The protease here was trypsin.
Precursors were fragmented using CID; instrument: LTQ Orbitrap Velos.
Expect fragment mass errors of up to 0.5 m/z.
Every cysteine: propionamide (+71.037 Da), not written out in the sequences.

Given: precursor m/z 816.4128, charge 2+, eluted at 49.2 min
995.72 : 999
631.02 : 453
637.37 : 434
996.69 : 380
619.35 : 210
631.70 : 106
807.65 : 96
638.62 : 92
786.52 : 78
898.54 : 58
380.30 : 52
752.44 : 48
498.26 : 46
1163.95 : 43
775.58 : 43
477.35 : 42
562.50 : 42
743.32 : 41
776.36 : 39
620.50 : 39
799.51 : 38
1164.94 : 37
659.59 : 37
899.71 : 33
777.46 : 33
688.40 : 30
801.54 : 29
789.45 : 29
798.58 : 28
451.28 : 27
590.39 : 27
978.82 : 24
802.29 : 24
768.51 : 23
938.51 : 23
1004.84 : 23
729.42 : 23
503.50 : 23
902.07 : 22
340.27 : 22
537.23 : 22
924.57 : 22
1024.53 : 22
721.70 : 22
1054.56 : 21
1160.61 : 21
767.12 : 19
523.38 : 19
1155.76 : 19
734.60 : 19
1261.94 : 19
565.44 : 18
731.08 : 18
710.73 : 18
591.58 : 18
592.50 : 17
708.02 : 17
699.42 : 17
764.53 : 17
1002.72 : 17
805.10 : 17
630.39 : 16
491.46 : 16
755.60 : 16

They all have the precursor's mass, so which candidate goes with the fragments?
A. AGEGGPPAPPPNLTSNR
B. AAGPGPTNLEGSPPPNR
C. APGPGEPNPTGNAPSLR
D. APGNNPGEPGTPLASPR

A - AGEGGPPAPPPNLTSNR. Count of matched b and y ions: 13 for A, 2 for B, 3 for C and 3 for D.

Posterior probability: 99%
Peak labels: y9 (995.72) | y12^2+ (631.02) | b8 (637.37) | y9 isotope (996.69) | b8-H2O (619.35) | precursor-H2O^2+ (807.65) | y8 (898.54) | y15^2+ (752.44) | y4 (477.35) | b8-H2O isotope (620.50) | y13^2+ (659.59) | y8 isotope (899.71) | y7 (801.54) | b6-H2O (451.28) | y5 (590.39) | b12-H2O (1024.53)